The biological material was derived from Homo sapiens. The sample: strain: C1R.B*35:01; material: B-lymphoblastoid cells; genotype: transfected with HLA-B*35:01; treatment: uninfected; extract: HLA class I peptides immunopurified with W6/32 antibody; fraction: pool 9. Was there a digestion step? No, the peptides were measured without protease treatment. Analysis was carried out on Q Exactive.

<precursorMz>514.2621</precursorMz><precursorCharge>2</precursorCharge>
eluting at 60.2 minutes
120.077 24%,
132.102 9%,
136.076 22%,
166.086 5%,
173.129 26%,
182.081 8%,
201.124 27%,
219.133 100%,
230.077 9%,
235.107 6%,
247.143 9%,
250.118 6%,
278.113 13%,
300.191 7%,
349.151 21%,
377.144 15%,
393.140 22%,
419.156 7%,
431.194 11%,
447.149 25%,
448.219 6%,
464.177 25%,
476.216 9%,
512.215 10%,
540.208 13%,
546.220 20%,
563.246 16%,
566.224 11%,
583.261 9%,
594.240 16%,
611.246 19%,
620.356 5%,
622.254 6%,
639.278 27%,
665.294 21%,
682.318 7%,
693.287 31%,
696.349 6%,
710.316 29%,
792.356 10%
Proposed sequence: VFDNYAVTV (firm, 99%)
Molecular formula: C48H70N10O15
Calculated monoisotopic mass: 1026.5022 Da
Intensity explained: 63%
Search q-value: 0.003
Protein: Cell division control protein 42 homolog (CDC42, P60953)
Observed mass: 1026.510 Da
Residues whose order the peaks leave open: V1-F2, D3-N4, T8-V9
Annotation:
219.133,y2
693.287,b6-17
710.316,b6
201.124,y2-18
639.278,b5
464.177,internal DNYA
393.140,internal DNY
136.076,immonium Y
349.151,internal NYA
377.144,internal FDN
278.113,internal NY
540.208,internal FDNY
792.356,b7-17
476.216,b4
230.077,internal DN
247.143,b2
300.191,y3-18
682.318,a6
235.107,internal YA
448.219,a4
622.254,b5-17
250.118,internal NY-28